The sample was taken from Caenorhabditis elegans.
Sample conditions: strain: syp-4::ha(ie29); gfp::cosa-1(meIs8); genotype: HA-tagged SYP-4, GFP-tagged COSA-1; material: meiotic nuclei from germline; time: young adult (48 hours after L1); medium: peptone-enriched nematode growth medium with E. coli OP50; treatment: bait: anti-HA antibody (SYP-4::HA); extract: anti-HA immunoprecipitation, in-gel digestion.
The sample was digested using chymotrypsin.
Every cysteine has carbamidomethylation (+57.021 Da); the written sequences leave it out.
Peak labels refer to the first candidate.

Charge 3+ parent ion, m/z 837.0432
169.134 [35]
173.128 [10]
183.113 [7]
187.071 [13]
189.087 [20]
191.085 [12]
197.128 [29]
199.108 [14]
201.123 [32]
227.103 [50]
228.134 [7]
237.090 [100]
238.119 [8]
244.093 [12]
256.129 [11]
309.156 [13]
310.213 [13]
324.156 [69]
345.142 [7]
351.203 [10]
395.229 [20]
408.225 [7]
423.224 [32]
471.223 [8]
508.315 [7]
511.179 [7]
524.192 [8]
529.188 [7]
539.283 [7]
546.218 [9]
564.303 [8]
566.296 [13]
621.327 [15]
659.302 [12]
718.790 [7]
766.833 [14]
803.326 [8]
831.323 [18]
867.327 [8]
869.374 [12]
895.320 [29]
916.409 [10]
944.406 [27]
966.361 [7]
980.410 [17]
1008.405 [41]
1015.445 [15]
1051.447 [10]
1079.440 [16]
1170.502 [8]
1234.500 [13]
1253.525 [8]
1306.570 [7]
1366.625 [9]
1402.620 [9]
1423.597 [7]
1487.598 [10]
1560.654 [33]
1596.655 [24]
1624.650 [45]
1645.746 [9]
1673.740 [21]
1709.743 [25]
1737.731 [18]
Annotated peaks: 237.090 = y2 +SM; 189.087 = b2 +ST; 546.218 = b5 +DQN; 659.302 = b6 +L; 1253.525 = b11; 1487.598 = b13 +SM(ox); 1624.650 = b14 +H; 1737.731 = b15 +I; 869.374 = b15 2+; 529.188 = b5-NH3; 1423.597 = b13-CH4SO; 1560.654 = b14-CH4SO; 1673.740 = b15-CH4SO; 1596.655 = a14; 1709.743 = a15; 310.213 = int PVI; 324.156 = int PEP; 345.142 = int TDQ; 423.224 = int PEPV; 471.223 = int DQNL; 524.192 = int PHCE
Peptide: STDQNLAPHCESM(ox)HIPEPVISM, 90%
Modifications: oxidation on M13
Monoisotopic mass: 2508.1083 Da
Error: -0.2 ppm
Protein match: Elongation factor G, mitochondrial (gfm-1, Q9XV52)
Location: 429-450
Residues whose order the peaks leave open: S1-T2, D3-N5, A7-E11, S12-M13, P16-I20, S21-M22